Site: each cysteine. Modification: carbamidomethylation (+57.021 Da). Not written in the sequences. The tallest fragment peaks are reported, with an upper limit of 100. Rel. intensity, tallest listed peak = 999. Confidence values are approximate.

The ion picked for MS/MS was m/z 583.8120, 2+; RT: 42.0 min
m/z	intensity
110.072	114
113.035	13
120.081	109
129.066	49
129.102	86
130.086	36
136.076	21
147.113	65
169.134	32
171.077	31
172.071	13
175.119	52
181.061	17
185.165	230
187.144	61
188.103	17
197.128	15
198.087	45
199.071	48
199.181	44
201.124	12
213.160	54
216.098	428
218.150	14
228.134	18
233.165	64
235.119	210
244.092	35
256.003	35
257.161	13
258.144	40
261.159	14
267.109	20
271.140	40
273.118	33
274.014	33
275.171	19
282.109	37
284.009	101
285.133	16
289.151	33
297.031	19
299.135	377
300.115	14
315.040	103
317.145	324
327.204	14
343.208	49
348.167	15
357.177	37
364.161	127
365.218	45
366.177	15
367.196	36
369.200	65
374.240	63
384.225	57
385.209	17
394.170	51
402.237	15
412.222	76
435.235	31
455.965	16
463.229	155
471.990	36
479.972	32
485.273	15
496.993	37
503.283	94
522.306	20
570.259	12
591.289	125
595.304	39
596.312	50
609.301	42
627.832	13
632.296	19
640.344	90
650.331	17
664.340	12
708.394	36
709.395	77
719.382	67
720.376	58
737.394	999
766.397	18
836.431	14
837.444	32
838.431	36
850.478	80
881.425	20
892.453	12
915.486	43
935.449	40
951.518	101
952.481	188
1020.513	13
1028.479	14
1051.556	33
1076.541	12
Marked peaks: imm H at 110.072 | y1-H2O at 129.102 | y1-NH3 at 130.086 | y1 at 147.113 | a2 at 188.103 | b2-H2O at 198.087 | b2-NH3 at 199.071 | b2 at 216.098 | int VQ at 228.134 | int PH at 235.119 | y2-H2O at 257.161 | y2-NH3 at 258.144 | int HE at 267.109 | y2 at 275.171 | a3 at 289.151 | b3-H2O at 299.135 | b3 at 317.145 | int HEV-H2O at 348.167 | int EVQ at 357.177 | int PHE at 364.161 | int HEV at 366.177 | y6^2 at 369.200 | y3 at 374.240 | b4-H2O at 412.222 | int PHEV at 463.229 | y4-H2O at 485.273 | y4 at 503.283 | int PHEVQ at 591.289 | y5 at 640.344 | b6 at 664.340 | y6-H2O at 719.382 | y6 at 737.394 | y7 at 850.478 | b8 at 892.453 | y8 at 951.518 | b9 at 1020.513
Interpretation: TNTIPHEVQK - 99%
Precursor mass error: +0.3 ppm | Share of listed intensity explained: 61% | Cleavages seen: 8 of 9 | Protein match: Phosphoribosyl pyrophosphate synthase-associated protein 2 (PRPSAP2, O60256) | Residues: 321-330 | Protein's organism: Homo sapiens | Precursor neutral mass: 1165.609 Da | Residues whose order the peaks leave open: T1-N2

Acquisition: Sample organism: Homo sapiens. Fragmentation mode: HCD.